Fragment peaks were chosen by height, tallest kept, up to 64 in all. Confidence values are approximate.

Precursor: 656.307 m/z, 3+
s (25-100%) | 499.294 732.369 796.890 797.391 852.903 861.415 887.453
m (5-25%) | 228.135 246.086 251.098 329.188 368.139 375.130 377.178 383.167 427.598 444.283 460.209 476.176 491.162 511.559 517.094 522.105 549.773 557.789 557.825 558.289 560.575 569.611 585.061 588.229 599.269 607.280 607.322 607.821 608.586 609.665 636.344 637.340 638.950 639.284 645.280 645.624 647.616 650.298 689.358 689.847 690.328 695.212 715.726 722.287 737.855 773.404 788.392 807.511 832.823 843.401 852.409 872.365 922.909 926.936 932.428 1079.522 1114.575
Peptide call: NMEESYVNLNHHGLGPR, probability 99%
Chemical formula: C83H127N27O27S
Calculated monoisotopic mass: 1965.9115 Da
Explained intensity: 56%
Bonds covered: 11 of 16
Observed mass: 1965.899 Da
Order taken from the database: S5-Y6, N8-L9, G13-L14, G15-R17
Explained peaks:
329.188: y3 +GPR
499.294: y5 +GL
636.344: y6 +H
773.404: y7 +H
887.453: y8 +N
1114.575: y10 +NL
557.789: y10^2
607.322: y11^2 +V
732.369: y13^2 +SY
796.890: y14^2 +E
861.415: y15^2 +E
926.936: y16^2 +M
246.086: b2 +NM
375.130: b3 +E
788.392: y14-17^2
852.409: y15-18^2
852.903: y15-17^2
650.298: parent-18^3
251.098: internal SY
377.178: internal YVN
558.289: y10^2 isotope
607.821: y11^2 isotope
797.391: y14^2 isotope

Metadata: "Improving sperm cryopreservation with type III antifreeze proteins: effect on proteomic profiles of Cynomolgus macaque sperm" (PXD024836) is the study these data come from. Sample details: organism: Macaca fascicularis; material: sperm. The protein sample was treated with trypsin for digestion. Instrument for these spectra: timsTOF Pro.